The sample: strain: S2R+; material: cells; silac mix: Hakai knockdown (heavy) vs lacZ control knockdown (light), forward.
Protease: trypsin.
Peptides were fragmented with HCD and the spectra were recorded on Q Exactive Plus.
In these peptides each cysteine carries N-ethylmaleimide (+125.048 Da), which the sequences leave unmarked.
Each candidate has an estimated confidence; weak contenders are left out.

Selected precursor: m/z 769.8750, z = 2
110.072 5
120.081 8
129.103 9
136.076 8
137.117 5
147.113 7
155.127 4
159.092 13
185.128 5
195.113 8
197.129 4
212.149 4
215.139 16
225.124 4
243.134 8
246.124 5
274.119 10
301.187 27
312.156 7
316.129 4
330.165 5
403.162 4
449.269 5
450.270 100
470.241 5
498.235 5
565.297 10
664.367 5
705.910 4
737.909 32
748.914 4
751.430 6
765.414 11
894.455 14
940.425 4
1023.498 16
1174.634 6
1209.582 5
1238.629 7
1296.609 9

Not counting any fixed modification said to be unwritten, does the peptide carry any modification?
Yes, this peptide carries a heavy SILAC label on R13.

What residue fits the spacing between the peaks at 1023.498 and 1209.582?
With a residue mass of 186.079, tryptophan (W) matches the gap of 186.084.

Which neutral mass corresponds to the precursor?
Using (m/z − 1.00728) × 2, the mass is 1537.735 Da.

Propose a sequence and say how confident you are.
ELSWEETVDPPAR[Label:13C(6)15N(4)]
Estimated probability: 99%

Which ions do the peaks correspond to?
- 450.27: y4
- 1023.50: y9
- 215.14: a2
- 894.46: y8
- 159.09: imm W
- 765.41: y7
- 565.30: y5
- 274.12: int SW
- 1296.61: y11
- 243.13: b2
- 195.11: int PP
- 312.16: b3-18
- 1209.58: y10
- 246.12: int SW-28
- 498.24: b4-18
- 664.37: y6
- 330.17: b3
- 185.13: y1
- 316.13: int WE
- 225.12: b2-18
- 403.16: int SWE

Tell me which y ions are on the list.
y1, y4, y5, y6, y7, y8, y9, y10 and y11.

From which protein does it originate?
alpha-glucosidase (CG14935, A9UND4), residues 410 to 422 (shared; other genes: 2).

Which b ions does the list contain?
b2 and b3.

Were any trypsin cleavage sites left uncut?
No missed sites.